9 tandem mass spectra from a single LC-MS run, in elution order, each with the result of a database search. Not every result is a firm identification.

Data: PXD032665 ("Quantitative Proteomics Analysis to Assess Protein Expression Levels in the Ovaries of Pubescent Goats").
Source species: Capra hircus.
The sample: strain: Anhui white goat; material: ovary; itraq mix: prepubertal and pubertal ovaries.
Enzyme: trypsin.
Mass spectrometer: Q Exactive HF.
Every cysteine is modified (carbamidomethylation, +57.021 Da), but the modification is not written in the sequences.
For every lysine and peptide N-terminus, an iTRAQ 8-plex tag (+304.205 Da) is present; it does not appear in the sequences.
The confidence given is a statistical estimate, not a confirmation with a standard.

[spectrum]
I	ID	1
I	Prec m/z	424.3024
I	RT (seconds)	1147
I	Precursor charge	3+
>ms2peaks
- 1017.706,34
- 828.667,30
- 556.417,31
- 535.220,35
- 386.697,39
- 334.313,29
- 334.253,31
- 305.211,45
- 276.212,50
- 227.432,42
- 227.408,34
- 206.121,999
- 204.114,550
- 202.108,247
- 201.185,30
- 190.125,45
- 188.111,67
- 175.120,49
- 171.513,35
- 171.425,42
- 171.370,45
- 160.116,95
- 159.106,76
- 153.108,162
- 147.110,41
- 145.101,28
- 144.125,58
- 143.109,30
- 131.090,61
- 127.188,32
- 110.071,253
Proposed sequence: not identified

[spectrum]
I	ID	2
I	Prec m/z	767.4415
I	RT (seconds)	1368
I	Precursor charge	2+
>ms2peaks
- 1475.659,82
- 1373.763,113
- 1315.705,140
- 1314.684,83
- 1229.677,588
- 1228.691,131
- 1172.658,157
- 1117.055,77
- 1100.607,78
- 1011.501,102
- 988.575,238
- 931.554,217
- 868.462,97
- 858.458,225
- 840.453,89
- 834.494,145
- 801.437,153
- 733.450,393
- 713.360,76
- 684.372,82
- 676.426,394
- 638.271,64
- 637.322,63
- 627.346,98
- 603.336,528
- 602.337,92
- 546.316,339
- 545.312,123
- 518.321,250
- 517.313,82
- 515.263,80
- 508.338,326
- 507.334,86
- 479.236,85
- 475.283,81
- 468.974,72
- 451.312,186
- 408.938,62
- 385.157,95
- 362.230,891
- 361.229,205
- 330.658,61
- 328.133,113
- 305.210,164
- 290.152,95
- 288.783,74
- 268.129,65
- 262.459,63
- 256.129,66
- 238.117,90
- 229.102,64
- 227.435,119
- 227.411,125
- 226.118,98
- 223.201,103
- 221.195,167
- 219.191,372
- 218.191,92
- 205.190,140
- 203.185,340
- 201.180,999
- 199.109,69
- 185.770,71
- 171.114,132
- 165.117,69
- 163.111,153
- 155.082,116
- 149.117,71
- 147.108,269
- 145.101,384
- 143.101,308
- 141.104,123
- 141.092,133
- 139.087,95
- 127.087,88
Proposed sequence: none found

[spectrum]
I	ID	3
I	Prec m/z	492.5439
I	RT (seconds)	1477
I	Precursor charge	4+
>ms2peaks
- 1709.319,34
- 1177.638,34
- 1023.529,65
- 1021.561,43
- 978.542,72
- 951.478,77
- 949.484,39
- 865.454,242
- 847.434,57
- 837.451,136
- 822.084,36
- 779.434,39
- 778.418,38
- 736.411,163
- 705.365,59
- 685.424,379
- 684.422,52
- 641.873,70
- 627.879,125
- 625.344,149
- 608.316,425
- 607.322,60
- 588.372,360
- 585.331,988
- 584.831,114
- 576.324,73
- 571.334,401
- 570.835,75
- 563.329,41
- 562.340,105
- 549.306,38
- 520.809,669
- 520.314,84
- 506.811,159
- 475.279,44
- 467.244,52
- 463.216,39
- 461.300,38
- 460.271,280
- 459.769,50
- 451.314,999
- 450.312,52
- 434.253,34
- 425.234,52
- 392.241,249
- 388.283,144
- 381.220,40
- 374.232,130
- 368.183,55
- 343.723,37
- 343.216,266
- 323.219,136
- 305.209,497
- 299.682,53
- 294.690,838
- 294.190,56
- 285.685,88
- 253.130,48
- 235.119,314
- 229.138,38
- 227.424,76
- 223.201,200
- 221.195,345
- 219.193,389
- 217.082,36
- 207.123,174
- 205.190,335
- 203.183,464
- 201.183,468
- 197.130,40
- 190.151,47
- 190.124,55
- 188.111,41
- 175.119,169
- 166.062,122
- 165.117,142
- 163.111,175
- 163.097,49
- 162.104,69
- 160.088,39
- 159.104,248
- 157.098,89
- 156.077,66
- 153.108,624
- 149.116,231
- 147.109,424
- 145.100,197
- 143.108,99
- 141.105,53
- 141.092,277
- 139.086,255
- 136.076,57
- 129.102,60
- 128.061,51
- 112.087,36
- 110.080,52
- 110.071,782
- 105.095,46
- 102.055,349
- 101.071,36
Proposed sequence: STDKEIPHK (confidence 95%)
Annotated peaks:
- 102.055: immonium E
- 110.071: immonium H
- 294.690: y2^2
- 305.209: tag ion
- 343.216: y3^2
- 392.241: b1
- 451.314: y1
- 475.279: b2-18
- 520.809: b4^2
- 576.324: b5-18^2
- 585.331: b5^2
- 588.372: y2
- 608.316: b3
- 641.873: b6^2
- 685.424: y3
- 778.418: int TDKE

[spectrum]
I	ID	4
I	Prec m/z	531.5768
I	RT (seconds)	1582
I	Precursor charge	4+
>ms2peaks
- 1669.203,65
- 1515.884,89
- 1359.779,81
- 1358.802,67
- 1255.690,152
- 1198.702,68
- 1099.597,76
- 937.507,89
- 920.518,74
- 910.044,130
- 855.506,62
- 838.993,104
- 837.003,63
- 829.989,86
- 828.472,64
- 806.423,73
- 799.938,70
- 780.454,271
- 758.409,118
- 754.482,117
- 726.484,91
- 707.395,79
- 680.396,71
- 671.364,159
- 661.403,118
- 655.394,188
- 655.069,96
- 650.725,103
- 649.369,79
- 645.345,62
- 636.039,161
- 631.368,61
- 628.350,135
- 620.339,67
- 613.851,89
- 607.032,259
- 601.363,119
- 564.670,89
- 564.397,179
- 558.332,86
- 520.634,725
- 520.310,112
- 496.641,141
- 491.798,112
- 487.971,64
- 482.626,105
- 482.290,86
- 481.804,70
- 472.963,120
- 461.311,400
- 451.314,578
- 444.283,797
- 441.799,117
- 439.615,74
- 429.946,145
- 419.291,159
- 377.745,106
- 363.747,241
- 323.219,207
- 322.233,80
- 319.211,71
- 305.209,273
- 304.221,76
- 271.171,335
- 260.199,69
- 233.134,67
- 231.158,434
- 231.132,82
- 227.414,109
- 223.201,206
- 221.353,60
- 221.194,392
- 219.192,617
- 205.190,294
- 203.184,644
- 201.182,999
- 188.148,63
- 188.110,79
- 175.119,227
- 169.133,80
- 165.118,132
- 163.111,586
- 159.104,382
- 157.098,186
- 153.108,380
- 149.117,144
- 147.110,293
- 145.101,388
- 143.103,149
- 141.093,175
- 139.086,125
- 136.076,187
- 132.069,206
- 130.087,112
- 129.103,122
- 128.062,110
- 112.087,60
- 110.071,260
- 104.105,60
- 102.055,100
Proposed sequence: RPPVKEEDLK (confidence 70%); alternatively another sequence or form (confidence 30%)
Annotated peaks:
- 102.055: immonium E
- 112.087: immonium R-17
- 231.158: b1^2
- 271.171: b2-17^2
- 305.209: tag ion
- 377.745: b4^2
- 451.314: y1
- 461.311: b1
- 482.290: b7^3
- 482.626: b7^3 isotope
- 520.634: b8^3
- 558.332: b9^3
- 564.397: y2
- 726.484: a4
- 754.482: b4
- 780.454: b8^2
- 828.472: b9-17^2
- 937.507: y5

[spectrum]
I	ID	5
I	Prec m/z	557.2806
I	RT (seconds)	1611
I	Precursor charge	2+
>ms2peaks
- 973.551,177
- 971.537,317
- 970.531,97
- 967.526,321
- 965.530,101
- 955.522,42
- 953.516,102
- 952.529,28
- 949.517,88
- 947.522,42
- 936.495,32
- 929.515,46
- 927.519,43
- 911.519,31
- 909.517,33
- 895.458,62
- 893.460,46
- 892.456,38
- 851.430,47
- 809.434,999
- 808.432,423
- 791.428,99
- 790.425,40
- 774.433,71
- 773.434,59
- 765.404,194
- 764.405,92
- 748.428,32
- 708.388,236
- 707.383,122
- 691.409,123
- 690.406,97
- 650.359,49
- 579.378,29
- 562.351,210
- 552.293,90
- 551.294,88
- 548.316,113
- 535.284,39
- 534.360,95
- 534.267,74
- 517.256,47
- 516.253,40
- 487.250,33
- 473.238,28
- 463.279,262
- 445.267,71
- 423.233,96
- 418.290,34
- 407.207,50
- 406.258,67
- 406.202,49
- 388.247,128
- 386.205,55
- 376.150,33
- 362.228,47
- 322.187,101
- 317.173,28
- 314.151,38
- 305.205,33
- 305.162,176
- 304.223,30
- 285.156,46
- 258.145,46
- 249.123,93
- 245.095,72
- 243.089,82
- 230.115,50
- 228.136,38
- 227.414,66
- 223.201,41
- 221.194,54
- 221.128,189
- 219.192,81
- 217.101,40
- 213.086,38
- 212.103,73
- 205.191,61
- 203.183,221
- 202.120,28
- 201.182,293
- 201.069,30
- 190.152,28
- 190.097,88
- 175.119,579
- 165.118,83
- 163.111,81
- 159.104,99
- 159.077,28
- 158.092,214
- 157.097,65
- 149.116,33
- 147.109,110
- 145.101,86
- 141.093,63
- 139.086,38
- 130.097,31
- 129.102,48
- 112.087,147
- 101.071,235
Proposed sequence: unidentified
Several fragments fit a peptide of similar m/z: TGVQTFR/2 at m/z 556.82, with y1 175.119, y2 322.187, y3 423.233, b2 463.279, y4 551.294, b3 562.351, y5 650.359, b4 690.406, y6 707.383

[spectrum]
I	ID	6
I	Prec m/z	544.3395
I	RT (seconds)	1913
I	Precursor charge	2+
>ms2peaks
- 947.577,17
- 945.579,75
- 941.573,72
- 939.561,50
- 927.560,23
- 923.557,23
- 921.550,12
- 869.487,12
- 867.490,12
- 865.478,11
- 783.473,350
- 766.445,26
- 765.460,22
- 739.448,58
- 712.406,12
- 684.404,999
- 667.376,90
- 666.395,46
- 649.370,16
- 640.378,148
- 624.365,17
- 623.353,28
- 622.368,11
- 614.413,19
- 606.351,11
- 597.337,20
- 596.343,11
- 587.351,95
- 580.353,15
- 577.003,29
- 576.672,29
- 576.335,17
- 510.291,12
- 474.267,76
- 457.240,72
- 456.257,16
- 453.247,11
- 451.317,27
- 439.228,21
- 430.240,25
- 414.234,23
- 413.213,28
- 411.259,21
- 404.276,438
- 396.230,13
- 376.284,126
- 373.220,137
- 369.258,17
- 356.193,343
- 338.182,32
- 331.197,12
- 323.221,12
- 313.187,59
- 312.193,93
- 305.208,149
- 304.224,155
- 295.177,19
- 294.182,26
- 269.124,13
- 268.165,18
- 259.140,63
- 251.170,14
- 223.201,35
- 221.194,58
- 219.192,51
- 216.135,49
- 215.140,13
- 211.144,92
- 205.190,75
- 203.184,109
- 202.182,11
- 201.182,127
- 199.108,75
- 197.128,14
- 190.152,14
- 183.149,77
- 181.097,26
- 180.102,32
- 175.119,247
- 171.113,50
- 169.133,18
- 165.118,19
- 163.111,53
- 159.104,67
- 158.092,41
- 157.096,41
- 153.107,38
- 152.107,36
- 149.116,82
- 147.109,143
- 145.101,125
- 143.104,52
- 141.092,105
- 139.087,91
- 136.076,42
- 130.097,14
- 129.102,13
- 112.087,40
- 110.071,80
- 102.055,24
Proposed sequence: VPLTPTR (confidence 80%); alternatively another sequence or form (confidence 20%)
Annotated peaks:
- 112.087: immonium R-17
- 158.092: y1-17
- 171.113: int TP-28
- 175.119: y1
- 181.097: int TP-18
- 183.149: int PL-28
- 197.128: int LT-18
- 199.108: int TP
- 211.144: int PL
- 215.140: int LT
- 259.140: y2-17
- 294.182: y5^2
- 312.193: int PLT
- 356.193: y3-17
- 373.220: y3
- 376.284: a1
- 456.257: y4-18
- 457.240: y4-17
- 474.267: y4
- 510.291: int PLTPT
- 587.351: y5
- 614.413: b3
- 666.395: y6-18
- 667.376: y6-17
- 684.404: y6

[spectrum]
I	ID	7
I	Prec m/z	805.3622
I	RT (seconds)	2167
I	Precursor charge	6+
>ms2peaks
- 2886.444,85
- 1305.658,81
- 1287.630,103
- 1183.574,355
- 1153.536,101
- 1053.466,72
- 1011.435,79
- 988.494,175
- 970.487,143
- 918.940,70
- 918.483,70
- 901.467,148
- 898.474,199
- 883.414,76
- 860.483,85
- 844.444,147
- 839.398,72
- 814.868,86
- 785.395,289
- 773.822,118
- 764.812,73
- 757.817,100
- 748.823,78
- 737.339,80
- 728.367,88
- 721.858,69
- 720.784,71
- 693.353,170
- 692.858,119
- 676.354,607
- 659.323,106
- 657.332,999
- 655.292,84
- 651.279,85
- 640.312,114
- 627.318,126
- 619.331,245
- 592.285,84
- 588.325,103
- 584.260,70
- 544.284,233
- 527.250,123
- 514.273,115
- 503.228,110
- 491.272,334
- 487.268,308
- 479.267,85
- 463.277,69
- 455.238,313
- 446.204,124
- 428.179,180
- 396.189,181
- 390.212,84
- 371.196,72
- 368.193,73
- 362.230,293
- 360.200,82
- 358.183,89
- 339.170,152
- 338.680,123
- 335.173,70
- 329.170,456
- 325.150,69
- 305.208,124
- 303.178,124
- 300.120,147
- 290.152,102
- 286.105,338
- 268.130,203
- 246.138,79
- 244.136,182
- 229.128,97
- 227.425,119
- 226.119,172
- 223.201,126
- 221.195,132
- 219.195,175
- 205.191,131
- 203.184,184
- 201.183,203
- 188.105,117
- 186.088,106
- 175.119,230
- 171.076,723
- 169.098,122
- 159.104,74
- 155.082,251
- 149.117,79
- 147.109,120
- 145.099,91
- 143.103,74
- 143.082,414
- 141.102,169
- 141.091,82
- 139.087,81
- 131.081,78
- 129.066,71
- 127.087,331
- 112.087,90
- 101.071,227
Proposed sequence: no peptide assigned

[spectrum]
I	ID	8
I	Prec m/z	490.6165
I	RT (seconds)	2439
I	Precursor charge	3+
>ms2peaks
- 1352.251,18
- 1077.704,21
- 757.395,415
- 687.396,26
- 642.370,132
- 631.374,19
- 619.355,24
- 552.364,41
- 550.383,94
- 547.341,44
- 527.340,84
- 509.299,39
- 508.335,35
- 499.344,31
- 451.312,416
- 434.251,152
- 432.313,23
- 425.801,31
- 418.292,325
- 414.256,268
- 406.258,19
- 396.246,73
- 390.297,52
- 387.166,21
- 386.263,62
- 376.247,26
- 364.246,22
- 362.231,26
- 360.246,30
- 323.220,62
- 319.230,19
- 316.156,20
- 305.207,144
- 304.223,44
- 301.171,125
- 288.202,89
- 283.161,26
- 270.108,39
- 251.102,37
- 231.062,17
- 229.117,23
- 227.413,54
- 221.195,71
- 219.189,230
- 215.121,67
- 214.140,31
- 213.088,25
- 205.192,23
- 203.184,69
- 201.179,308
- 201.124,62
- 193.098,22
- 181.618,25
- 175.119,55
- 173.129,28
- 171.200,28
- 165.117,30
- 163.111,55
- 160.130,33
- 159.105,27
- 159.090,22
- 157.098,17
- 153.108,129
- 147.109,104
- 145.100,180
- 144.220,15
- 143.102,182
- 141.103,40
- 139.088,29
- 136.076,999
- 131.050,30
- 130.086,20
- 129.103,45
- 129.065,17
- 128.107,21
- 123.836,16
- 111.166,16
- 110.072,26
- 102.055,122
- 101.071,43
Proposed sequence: no confident match

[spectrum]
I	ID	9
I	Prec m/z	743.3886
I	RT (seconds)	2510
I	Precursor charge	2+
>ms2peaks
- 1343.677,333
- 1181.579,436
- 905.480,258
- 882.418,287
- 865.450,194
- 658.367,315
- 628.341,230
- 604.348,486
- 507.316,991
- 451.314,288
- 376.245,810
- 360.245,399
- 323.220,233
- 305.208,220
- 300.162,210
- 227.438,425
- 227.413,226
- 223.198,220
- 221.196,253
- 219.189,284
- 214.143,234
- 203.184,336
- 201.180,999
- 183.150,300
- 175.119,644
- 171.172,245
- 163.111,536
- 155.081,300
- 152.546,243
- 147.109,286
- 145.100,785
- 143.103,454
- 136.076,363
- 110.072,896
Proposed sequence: unidentified